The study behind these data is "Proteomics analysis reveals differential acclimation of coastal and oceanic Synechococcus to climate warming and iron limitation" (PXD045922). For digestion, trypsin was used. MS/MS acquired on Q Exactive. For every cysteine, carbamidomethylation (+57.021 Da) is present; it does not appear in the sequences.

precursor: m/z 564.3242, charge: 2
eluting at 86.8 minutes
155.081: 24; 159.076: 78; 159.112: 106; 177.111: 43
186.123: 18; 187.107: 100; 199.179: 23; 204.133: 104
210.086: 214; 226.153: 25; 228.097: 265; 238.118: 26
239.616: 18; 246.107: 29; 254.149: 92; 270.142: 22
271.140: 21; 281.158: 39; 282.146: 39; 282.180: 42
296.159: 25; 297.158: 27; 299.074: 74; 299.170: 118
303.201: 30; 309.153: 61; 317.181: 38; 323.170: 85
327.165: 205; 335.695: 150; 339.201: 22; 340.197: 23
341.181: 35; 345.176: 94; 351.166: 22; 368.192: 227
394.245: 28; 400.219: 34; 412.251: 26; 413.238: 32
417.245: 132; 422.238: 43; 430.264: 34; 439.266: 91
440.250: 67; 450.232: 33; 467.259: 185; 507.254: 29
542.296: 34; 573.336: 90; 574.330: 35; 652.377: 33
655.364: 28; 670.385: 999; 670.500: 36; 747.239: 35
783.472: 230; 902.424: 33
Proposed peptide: GTSVLPGVNVGK
Confidence in the match: high, 99%
Modifications: none | Molecular formula: C49H86N14O16 | Monoisotopic mass: 1126.6346 Da | Precursor error: -0.7 ppm | Matched intensity: 66% | Cleavages seen: 8 of 11 | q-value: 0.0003 | Neutral mass: 1126.634 Da
Interpreted peaks: internal PG (155.081), b2 (159.076), y2-18 (186.123), y2-17 (187.107), y2 (204.133), b3-18 (228.097), b3 (246.107), internal PGV (254.149), internal GVN (271.140), y3 (303.201), a4 (317.181), b4-18 (327.165), y7^2 (335.695), b4 (345.176), internal PGVN (368.192), y4-17 (400.219), y4 (417.245), b5-18 (440.250), internal PGVNV (467.259), y6 (573.336), y7 (670.385), y8 (783.472)